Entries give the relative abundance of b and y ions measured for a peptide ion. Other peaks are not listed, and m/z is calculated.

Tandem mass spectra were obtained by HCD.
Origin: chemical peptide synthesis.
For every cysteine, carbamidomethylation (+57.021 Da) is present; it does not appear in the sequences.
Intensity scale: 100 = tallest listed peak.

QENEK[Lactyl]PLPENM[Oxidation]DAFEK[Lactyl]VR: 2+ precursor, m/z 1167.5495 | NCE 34
175.119|48.5 y1
258.108|72.0 b2
372.151|100.0 b3
501.194|53.9 b4
1008.500|49.3 b8
1137.542|46.2 b9

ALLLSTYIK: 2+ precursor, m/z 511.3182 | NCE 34
147.113|24.5 y1
185.128|100.0 b2
260.197|28.4 y2
298.213|27.8 b3
423.260|23.7 y3
524.308|21.0 y4
611.340|94.6 y5
724.424|99.2 y6
837.508|94.2 y7
950.592|4.2 y8

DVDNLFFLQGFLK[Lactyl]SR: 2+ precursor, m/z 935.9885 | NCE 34
175.119|49.5 y1
215.103|40.1 b2
262.151|24.3 y2
330.130|17.1 b3
444.173|24.4 b4
462.267|25.4 y3
557.257|32.1 b5
575.351|14.9 y4
779.441|52.0 y6
907.500|58.8 y7
1020.584|52.9 y8
1167.652|100.0 y9
1314.720|80.6 y10

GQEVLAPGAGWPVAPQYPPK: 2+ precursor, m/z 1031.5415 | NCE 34
147.113|52.8 y1
186.087|43.3 b2
244.166|41.1 y2
315.130|53.3 b3
341.218|99.1 y3
504.282|19.3 y4
729.393|100.0 y6
800.430|24.4 y7
996.551|86.4 y9
1464.763|78.4 y14

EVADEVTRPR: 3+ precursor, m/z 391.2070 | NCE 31
136.589|0.1 y2++
175.119|6.0 y1
214.640|0.3 y3++
229.118|1.7 b2
265.164|3.4 y4++
272.172|5.8 y2
314.698|11.1 y5++
379.219|33.1 y6++
415.182|0.4 b4
436.733|48.6 y7++
472.251|100.0 y8++
499.251|0.1 b9++
521.786|2.0 y9++
529.320|1.5 y4
628.389|0.6 y5
757.432|0.2 y6
872.458|0.1 y7

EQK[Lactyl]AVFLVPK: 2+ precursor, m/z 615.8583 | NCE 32
147.113|18.9 y1
244.166|100.0 y2
258.108|7.1 b2
343.234|15.1 y3
388.203|1.5 b6++
456.318|3.6 y4
458.225|7.0 b3
487.308|2.8 y8++
529.262|3.2 b4
551.337|0.4 y9++
603.386|15.8 y5
628.330|1.8 b5
702.455|10.5 y6
773.492|13.9 y7
775.398|1.7 b6
888.483|1.8 b7
973.608|11.1 y8
987.551|0.4 b8

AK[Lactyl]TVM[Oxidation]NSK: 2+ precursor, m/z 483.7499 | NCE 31
147.113|9.6 y1
234.145|6.1 y2
272.160|50.0 b2
348.188|10.6 y3
373.208|8.8 b3
448.231|20.6 y7++
472.277|0.3 b4
495.223|17.5 y4
594.292|21.2 y5
619.312|0.9 b5
695.339|100.0 y6
895.455|2.2 y7

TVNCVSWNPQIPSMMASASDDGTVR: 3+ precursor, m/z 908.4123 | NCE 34
175.119|71.9 y1
201.123|27.2 b2
315.166|23.1 b3
432.257|44.1 y4
547.283|18.3 y5
574.265|5.9 b5
661.297|7.8 b6
662.310|14.0 y6
712.811|7.2 y14++
749.342|23.7 y7
820.380|22.9 y8
907.412|45.0 y9
961.420|12.9 b8
978.449|39.2 y10
1075.486|6.3 y20++
1109.489|28.9 y11
1240.530|4.5 y12
1299.615|5.6 b11
1327.562|8.6 y13
1424.614|100.0 y14
1537.698|8.0 y15

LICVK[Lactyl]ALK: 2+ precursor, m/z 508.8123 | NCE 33
147.113|55.8 y1
227.175|65.0 b2
260.197|31.8 y2
331.234|60.2 y3
531.350|100.0 y4
630.419|88.2 y5